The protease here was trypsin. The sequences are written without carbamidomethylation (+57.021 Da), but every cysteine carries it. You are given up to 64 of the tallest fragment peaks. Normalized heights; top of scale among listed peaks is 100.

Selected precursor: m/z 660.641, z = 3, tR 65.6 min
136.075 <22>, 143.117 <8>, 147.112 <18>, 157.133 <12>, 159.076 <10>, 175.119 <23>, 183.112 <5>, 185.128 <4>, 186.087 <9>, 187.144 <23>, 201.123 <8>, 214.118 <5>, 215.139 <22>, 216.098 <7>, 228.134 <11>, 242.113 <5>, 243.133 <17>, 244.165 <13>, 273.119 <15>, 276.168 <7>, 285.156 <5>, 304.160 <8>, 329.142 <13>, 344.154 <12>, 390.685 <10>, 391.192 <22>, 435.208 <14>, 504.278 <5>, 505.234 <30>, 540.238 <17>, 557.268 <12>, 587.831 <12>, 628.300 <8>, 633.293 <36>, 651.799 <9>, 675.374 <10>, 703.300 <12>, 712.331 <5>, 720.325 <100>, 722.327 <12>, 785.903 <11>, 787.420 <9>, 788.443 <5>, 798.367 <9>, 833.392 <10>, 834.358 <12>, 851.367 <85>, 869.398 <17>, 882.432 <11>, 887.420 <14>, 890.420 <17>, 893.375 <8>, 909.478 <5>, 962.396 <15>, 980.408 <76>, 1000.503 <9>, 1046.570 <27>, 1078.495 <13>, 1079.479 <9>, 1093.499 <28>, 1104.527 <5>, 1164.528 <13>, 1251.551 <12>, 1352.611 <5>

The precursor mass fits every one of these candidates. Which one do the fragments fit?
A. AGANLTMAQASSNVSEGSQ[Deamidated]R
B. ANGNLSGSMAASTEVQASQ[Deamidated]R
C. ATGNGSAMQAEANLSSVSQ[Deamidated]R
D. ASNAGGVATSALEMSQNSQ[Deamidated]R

D; ASNAGGVATSALEMSQNSQ[Deamidated]R. Ion types: b and y; matched: 3 for A, 7 for B, 4 for C and 20 for D.

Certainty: firm, 98%
Marked peaks:
m/z 157.133: AL-CO internal
m/z 159.076: b_2
m/z 175.119: y_1
m/z 185.128: AL internal
m/z 186.087: NA internal
m/z 214.118: GGV internal
m/z 215.139: LE-CO internal
m/z 216.098: SQ internal
m/z 228.134: GVA internal
m/z 243.133: LE internal
m/z 273.119: b_3
m/z 285.156: AGGV internal
m/z 304.160: y_2
m/z 344.154: b_4
m/z 391.192: y_3
m/z 505.234: y_4
m/z 540.238: b_7-NH3
m/z 557.268: b_7
m/z 628.300: b_8
m/z 633.293: y_5
m/z 703.300: y_6-NH3
m/z 712.331: y_13 2+
m/z 720.325: y_6
m/z 798.367: b_10-H2O
m/z 851.367: y_7
m/z 869.398: b_11-H2O
m/z 887.420: b_11
m/z 962.396: y_8-H2O
m/z 980.408: y_8
m/z 1000.503: b_12
m/z 1093.499: y_9
m/z 1164.528: y_10
m/z 1251.551: y_11
m/z 1352.611: y_12